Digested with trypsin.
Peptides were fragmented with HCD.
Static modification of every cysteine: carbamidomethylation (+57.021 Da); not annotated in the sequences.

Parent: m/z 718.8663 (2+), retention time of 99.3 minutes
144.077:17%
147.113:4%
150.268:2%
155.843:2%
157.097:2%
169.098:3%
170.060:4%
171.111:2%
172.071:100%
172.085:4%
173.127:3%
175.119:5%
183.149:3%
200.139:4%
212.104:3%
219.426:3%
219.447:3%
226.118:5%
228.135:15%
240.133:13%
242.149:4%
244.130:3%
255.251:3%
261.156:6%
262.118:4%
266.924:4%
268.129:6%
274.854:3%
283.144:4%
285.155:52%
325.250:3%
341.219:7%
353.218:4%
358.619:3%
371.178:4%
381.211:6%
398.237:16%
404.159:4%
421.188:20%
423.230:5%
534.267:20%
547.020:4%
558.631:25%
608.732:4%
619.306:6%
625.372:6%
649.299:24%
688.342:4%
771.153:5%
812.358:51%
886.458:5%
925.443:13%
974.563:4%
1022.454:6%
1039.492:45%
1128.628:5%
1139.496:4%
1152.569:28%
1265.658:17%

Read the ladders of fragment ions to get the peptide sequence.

The 2+ precursor at m/z 718.8663 corresponds to a neutral mass of 1435.718 Da.

Series: y; read from: C-terminus; start: water plus a proton (19.018):
y1 147.113: +128.095 = K
y2 261.156: +114.043 = N
y3 421.188: +160.032 = C(+57.02)
y4 534.267: +113.079 = L/I
y5 649.299: +115.032 = D
y6 812.358: +163.059 = Y
y7 925.443: +113.085 = L/I
y8 1039.492: +114.049 = N
y9 1152.569: +113.077 = L/I
y10 1265.658: +113.089 = L/I
The whole peptide (MH+) lies 171.07 above the last y ion, matching a gap that fits G + N (order open)

b ions, from the N-terminus, starting at a proton (1.007):
b 172.071: +171.064 = a gap that fits G + N (order open)
b 285.155: +113.084 = L/I
b 398.237: +113.082 = L/I
b 625.372: +227.135 = a gap that fits A + R, or L/I + N, or Q + V (order open)

What the steps support is [gap 171.064]LLNLYDLCNK; they leave the rest open. Any L could be I.

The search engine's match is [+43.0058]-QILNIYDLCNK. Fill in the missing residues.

[+43.0058]-Q accounts for the 171.064 gap (calc. 171.064).
The whole peptide comes to 1435.713 Da, against 1435.718 measured.

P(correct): 0.99
Annotated peaks: 144.077 a1+, 147.113 y1+, 172.071 b1+, 200.139 int. LN-CO, 228.135 int. LN, 244.130 y2-NH3+, 261.156 y2+, 268.129 b2-NH3+, 285.155 b2+, 341.219 int. ILN, 381.211 b3-NH3+, 398.237 b3+, 404.159 y3-NH3+, 421.188 y3+, 534.267 y4+, 625.372 b5+, 649.299 y5+, 812.358 y6+, 925.443 y7+, 1022.454 y8-NH3+, 1039.492 y8+, 1152.569 y9+, 1265.658 y10+